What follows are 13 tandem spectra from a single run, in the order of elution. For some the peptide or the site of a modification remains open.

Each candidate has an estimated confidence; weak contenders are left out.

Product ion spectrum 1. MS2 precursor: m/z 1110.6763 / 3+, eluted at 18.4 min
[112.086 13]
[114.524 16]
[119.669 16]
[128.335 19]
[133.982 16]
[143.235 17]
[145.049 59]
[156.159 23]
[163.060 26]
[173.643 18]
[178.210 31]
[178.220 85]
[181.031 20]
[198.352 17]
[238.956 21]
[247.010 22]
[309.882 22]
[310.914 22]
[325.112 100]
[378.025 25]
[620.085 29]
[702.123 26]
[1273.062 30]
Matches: unassigned
Measured neutral mass: 3329.007 Da

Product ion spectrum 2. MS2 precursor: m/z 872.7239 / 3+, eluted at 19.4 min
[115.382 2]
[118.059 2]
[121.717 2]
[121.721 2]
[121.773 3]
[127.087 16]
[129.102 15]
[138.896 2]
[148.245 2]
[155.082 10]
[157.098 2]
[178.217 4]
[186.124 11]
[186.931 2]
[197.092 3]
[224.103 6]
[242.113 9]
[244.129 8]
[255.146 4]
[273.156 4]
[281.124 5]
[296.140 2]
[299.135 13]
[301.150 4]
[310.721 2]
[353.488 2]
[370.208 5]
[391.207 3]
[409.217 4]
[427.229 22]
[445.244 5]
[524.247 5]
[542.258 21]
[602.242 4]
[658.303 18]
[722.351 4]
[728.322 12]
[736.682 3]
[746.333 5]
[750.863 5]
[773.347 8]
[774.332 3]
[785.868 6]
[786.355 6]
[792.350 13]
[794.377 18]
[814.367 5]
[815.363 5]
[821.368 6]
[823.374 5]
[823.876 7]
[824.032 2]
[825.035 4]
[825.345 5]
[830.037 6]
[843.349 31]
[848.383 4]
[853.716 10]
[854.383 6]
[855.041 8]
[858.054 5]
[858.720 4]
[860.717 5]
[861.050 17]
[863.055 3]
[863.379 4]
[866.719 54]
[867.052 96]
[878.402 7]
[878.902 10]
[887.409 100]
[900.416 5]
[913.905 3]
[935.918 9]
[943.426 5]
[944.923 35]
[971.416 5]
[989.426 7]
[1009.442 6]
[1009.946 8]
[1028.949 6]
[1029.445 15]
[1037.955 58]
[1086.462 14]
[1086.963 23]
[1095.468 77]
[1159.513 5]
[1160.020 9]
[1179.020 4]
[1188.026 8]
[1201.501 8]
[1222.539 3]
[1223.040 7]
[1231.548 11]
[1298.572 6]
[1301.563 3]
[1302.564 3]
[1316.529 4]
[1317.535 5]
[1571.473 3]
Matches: no reliable match
Measured neutral mass: 2615.150 Da

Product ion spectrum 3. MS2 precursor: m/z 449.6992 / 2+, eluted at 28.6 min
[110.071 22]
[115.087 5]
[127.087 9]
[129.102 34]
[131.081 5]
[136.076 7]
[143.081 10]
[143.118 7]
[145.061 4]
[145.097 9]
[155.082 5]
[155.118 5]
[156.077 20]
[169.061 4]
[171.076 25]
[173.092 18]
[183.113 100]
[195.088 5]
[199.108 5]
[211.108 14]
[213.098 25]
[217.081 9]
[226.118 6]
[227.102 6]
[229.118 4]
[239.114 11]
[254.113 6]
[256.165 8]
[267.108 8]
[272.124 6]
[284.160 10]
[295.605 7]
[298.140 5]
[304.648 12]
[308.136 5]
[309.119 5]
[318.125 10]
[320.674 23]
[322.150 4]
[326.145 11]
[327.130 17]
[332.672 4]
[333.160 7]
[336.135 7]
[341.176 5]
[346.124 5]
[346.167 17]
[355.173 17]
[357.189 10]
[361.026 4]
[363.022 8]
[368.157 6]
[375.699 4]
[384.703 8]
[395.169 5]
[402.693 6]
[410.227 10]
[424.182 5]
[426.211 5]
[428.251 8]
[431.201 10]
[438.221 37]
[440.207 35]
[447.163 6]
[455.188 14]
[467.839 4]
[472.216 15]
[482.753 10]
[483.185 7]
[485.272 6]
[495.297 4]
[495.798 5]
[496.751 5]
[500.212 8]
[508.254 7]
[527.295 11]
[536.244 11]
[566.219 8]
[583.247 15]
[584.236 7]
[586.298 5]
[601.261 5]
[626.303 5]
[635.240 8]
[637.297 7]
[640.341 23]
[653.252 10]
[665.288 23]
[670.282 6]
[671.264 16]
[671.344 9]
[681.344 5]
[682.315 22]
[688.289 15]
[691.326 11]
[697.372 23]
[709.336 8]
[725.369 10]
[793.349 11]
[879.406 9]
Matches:
- [-17.0265]-QVSTHEQS	95%
Modifications: cyclisation to pyroglutamate on the N-terminus
Chemical formula: C36H55N11O16
Matched intensity: 31%
Bonds covered: 6 of 7
Measured neutral mass: 897.384 Da
Peak annotations: Imm-H = 110.071; a2 = 183.113; b2 = 211.108; y2-NH3 = 217.081; b3 = 298.140; int(STH-H2O) = 308.136; int(STH) = 326.145; y6-NH3^2 = 336.135; y3-NH3 = 346.124; int(THE) = 368.157; int(HEQ) = 395.169; int(STHE) = 455.188; y4-NH3 = 483.185; y4 = 500.212; a5 = 508.254; b5 = 536.244; y5-H2O = 583.247; y5-NH3 = 584.236; y5 = 601.261; a6 = 637.297; b6 = 665.288; y6-H2O = 670.282; y6-NH3 = 671.264; y6 = 688.289; b7 = 793.349

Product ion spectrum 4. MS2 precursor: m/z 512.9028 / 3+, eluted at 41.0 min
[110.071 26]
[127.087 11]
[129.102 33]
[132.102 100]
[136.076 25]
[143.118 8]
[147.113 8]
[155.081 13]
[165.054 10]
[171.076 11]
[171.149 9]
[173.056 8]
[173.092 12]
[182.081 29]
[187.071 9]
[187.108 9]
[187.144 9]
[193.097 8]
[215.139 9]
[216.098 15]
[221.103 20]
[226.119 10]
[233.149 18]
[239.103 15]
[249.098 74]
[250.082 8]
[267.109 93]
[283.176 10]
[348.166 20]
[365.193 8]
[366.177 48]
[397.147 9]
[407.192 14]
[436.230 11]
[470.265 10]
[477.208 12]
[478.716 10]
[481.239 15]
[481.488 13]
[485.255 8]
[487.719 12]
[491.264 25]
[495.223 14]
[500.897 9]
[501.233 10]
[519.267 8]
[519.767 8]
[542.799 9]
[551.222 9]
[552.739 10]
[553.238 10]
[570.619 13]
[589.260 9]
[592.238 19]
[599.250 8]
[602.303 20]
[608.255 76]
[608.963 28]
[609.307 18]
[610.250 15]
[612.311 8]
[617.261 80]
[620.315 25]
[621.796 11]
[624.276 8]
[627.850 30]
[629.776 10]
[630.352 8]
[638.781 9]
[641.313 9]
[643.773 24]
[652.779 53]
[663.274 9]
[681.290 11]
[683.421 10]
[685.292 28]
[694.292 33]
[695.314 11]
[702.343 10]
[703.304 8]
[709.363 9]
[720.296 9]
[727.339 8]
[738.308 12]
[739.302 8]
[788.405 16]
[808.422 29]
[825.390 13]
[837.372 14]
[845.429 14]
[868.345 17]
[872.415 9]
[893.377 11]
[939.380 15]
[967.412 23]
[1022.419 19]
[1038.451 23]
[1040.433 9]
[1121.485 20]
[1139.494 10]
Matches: not identified
Measured neutral mass: 1535.687 Da

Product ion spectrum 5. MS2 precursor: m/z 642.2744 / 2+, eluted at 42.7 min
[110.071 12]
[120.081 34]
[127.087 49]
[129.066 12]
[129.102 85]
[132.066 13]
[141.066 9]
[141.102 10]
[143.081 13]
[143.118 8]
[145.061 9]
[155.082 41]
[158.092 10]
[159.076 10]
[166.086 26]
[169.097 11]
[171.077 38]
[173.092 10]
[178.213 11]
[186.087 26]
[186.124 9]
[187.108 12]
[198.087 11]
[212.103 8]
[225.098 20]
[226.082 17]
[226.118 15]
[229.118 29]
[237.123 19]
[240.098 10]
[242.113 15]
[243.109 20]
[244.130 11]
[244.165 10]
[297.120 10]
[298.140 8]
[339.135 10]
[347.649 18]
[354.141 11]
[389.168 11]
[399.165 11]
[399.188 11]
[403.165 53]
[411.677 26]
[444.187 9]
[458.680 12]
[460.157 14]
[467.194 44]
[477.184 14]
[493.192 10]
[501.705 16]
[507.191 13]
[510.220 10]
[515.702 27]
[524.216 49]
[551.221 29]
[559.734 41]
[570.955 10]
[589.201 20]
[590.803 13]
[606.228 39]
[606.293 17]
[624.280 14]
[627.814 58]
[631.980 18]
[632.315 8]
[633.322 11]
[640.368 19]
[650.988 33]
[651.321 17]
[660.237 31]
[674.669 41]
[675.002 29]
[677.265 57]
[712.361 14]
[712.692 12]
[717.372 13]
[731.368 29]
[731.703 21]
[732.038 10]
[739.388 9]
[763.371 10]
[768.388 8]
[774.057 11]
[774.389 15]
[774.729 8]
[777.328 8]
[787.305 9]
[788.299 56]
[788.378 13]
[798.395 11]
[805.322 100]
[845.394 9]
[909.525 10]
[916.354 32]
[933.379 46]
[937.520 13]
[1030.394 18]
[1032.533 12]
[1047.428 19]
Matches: no peptide assigned
Measured neutral mass: 1282.534 Da

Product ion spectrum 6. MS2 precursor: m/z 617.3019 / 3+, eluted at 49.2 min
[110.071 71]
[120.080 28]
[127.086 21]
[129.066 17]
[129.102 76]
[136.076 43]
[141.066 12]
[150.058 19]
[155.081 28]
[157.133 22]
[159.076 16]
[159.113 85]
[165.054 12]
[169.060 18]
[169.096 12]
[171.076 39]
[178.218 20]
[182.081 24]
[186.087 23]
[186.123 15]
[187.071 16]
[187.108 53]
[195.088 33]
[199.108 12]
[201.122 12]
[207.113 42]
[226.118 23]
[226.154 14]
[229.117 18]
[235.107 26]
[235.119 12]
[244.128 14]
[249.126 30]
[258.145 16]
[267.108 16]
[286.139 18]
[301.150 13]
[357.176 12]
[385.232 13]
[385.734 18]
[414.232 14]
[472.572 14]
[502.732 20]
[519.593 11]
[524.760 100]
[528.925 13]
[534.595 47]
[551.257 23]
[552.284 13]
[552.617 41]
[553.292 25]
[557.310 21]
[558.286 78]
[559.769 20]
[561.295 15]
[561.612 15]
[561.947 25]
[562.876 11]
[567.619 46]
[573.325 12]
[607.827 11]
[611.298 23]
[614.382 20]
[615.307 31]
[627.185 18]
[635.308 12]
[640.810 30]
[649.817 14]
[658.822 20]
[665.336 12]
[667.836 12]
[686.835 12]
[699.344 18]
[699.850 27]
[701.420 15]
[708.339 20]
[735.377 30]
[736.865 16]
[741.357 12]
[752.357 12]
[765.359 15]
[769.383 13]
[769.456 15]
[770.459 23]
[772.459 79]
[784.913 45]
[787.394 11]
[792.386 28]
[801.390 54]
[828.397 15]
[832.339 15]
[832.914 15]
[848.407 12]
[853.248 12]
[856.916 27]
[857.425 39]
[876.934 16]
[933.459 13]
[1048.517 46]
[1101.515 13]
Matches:
- HGTSSRIGSSMKSVGEVM	90%
Modifications: none
Chemical formula: C74H128N24O27S2
Matched intensity: 21%
Bonds covered: 8 of 17
Measured neutral mass: 1848.884 Da
Peak annotations: Imm-H = 110.071; y1 = 150.058; b2 = 195.088; y2 = 249.126; b11^2 = 551.257; precursor-H2O^3 = 611.298; b12^2 = 615.307; b13-H2O^2 = 649.817; b13^2 = 658.822; b14-H2O^2 = 699.344; b14-NH3^2 = 699.850; b15^2 = 736.865; b16-H2O^2 = 792.386; b16^2 = 801.390; y16^2 = 828.397; y17-NH3^2 = 848.407; y17^2 = 856.916; y17^2 iso1 = 857.425; b11 = 1101.515

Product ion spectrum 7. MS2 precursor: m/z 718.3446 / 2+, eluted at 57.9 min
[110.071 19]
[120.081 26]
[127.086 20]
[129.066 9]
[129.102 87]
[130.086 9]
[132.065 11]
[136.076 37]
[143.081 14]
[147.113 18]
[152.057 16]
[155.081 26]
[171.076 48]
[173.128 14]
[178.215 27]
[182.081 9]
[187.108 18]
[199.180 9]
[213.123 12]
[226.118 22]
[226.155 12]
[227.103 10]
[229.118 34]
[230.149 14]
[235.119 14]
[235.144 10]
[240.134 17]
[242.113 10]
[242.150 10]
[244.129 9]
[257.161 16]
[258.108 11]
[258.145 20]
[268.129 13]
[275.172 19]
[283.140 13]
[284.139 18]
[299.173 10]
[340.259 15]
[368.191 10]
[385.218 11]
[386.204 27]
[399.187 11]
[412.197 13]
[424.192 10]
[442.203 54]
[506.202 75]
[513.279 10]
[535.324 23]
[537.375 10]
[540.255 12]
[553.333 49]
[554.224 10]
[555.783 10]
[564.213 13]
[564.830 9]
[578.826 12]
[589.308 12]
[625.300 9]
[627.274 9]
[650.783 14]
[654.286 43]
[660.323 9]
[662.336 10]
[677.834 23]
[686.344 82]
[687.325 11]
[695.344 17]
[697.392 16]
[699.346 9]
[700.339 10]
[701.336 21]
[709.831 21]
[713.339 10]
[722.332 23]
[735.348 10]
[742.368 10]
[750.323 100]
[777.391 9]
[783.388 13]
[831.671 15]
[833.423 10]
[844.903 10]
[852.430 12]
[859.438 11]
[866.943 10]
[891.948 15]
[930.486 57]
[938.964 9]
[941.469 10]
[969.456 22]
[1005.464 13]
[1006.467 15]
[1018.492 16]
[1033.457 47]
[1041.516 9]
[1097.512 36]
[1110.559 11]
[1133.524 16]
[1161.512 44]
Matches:
- RSM[+15.9949]DPFPWQQK	98%
Modifications: oxidation on M3
Chemical formula: C64H94N18O18S
Matched intensity: 45%
Bonds covered: 7 of 10
Measured neutral mass: 1434.675 Da
Peak annotations: Imm-F = 120.081; y1-H2O = 129.102; y1-NH3 = 130.086; y1 = 147.113; y2-H2O = 257.161; y2-NH3 = 258.145; y2 = 275.172; y3-H2O = 385.218; y3-NH3 = 386.204; int(PWQ) = 412.197; b7^2 = 424.192; b4-CH4SO = 442.203; b4 = 506.202; int(PWQQ) = 540.255; y4 = 589.308; precursor-CH4SO^2 = 686.344; precursor-NH3^2 = 709.831; a6 = 722.332; b6 = 750.323; y6 = 833.423; y7 = 930.486; b8-CH4SO = 969.456; a8 = 1005.464; a8 iso1 = 1006.467; b8 = 1033.457; b9-CH4SO = 1097.512; a9 = 1133.524; b9 = 1161.512

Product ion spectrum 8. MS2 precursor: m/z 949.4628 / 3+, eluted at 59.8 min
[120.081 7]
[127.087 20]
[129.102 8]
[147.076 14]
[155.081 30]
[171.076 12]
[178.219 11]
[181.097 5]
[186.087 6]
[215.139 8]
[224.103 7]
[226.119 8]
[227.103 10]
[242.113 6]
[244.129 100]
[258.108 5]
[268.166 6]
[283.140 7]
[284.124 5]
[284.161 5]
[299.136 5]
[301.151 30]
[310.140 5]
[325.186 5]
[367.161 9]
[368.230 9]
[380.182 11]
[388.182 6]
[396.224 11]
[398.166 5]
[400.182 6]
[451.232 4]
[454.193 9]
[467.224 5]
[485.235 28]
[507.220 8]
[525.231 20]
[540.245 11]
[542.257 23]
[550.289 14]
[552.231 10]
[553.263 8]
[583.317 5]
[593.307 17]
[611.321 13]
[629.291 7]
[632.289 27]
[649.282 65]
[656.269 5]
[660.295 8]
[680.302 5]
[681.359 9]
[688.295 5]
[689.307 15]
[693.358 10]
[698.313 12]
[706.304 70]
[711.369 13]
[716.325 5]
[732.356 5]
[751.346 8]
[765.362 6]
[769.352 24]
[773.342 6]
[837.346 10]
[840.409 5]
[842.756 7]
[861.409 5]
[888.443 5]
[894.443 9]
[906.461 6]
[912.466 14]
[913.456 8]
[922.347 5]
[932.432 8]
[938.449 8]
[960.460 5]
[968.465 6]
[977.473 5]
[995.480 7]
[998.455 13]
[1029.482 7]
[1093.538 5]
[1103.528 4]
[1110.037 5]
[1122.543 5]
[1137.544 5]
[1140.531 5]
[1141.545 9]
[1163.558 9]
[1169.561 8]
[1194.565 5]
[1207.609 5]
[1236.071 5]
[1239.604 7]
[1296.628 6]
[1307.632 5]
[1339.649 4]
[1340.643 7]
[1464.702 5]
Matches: no peptide assigned
Measured neutral mass: 2845.367 Da

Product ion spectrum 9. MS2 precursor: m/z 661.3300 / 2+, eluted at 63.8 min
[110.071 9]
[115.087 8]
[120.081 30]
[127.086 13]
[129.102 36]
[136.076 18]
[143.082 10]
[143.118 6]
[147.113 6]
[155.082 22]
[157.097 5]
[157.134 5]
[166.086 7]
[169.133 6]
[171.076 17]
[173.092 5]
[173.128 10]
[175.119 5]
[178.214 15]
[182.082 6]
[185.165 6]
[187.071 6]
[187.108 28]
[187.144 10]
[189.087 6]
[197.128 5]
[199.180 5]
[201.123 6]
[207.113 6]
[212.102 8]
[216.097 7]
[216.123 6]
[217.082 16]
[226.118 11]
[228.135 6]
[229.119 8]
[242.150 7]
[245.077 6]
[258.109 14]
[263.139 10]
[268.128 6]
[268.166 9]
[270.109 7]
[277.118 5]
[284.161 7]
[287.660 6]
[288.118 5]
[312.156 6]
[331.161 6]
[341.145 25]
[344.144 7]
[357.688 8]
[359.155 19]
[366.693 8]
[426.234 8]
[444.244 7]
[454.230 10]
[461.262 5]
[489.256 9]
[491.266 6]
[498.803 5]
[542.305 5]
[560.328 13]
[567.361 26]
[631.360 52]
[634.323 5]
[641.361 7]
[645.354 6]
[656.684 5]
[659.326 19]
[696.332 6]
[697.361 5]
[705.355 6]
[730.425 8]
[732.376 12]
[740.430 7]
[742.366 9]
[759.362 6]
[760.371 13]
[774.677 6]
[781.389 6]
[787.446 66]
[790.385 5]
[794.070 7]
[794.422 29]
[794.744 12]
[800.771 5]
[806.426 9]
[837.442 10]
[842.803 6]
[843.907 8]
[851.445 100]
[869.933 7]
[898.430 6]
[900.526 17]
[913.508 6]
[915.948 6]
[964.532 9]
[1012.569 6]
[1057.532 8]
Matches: unidentified
Measured neutral mass: 1320.645 Da

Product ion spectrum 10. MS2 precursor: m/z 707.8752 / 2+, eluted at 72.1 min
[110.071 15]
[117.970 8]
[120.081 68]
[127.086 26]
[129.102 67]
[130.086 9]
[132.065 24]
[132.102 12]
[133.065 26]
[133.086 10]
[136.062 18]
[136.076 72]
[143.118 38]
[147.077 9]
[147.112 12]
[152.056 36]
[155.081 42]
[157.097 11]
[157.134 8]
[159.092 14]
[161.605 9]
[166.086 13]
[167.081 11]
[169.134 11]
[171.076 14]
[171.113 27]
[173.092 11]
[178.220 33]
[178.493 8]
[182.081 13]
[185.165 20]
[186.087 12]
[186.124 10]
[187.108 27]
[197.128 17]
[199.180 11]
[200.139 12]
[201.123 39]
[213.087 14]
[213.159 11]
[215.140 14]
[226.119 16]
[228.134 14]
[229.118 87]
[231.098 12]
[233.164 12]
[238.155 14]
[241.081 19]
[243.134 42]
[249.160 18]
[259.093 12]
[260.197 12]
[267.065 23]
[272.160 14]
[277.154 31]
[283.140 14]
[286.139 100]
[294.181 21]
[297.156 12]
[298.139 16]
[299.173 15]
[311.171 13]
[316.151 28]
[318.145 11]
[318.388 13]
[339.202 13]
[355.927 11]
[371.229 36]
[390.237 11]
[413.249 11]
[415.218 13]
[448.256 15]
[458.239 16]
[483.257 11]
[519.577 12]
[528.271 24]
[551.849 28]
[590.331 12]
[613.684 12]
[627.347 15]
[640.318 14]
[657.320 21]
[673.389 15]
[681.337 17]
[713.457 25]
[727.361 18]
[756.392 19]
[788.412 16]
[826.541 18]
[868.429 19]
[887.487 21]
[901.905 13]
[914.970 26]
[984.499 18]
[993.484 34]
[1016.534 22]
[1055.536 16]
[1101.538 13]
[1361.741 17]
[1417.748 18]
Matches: no confident match
Measured neutral mass: 1413.736 Da

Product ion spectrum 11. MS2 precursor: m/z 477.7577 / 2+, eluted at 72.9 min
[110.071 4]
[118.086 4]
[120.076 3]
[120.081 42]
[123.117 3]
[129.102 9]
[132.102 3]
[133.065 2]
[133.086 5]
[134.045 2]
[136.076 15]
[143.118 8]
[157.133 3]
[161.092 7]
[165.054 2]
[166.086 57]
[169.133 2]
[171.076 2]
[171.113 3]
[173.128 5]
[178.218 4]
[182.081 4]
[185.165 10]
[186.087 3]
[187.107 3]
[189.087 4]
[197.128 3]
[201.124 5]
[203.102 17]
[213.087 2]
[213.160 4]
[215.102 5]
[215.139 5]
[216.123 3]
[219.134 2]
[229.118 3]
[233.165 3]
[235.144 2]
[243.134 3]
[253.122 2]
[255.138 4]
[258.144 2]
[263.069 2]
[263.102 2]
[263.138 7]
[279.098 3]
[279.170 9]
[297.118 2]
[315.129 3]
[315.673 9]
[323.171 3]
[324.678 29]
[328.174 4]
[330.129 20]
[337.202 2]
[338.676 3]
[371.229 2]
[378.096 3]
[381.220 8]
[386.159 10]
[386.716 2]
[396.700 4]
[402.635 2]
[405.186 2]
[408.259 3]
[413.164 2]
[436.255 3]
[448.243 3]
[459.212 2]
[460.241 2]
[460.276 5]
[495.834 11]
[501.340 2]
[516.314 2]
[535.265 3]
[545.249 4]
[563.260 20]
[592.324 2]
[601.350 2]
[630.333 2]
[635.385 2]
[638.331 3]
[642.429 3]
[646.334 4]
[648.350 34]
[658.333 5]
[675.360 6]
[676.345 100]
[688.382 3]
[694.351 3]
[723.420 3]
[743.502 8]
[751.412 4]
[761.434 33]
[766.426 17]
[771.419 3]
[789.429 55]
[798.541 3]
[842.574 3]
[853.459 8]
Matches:
- TSMRSIIF	95%
Modifications: none
Chemical formula: C42H71N11O12S
Matched intensity: 54%
Bonds covered: 6 of 7
Measured neutral mass: 953.501 Da
Peak annotations: Imm-F = 120.081; a2 = 161.092; y1 = 166.086; b2-H2O = 171.076; int(SI-CO) = 173.128; b2 = 189.087; int(SI) = 201.124; y2 = 279.170; b6^2 = 338.676; a5 = 535.265; b5-H2O = 545.249; b5 = 563.260; y5 = 635.385; a6 = 648.350; b6-H2O = 658.333; b6 = 676.345; a7 = 761.434; y6 = 766.426; b7-H2O = 771.419; b7 = 789.429; y7 = 853.459

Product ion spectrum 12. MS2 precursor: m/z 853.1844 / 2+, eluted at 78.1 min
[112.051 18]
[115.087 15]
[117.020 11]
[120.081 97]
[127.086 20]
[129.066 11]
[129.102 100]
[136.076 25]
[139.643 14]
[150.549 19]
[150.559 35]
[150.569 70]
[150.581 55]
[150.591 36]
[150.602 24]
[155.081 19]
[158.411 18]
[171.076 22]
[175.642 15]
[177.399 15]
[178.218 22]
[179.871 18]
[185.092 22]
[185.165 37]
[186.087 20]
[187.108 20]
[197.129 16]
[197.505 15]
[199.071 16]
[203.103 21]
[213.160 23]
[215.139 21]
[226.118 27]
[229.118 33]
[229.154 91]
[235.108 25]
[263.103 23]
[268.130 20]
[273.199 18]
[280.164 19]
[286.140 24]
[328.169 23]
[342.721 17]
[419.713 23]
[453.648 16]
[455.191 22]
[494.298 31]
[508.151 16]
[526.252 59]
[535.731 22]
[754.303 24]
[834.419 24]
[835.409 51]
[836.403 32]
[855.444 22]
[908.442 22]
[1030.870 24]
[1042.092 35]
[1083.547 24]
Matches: not identified
Measured neutral mass: 1704.354 Da

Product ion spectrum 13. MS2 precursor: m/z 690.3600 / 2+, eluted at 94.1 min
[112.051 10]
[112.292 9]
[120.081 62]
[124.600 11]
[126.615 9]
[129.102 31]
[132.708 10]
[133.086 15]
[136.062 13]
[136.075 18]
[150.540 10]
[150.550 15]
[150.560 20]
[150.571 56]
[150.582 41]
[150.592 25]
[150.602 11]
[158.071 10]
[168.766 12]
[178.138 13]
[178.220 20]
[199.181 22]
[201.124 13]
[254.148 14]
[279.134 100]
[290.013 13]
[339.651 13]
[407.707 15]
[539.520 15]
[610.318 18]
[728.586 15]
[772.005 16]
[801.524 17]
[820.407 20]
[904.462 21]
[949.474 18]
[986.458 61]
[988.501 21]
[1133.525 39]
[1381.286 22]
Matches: unidentified
Measured neutral mass: 1378.705 Da

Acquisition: Species of origin: Homo sapiens. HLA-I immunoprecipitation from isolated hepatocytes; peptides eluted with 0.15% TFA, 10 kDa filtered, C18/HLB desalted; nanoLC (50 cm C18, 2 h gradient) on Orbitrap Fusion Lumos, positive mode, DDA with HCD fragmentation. Sample conditions: extract: HLA-I bound peptides (immunoprecipitation). Protease: none. For these measurements the instrument was Orbitrap Fusion Lumos and fragmentation was done by HCD.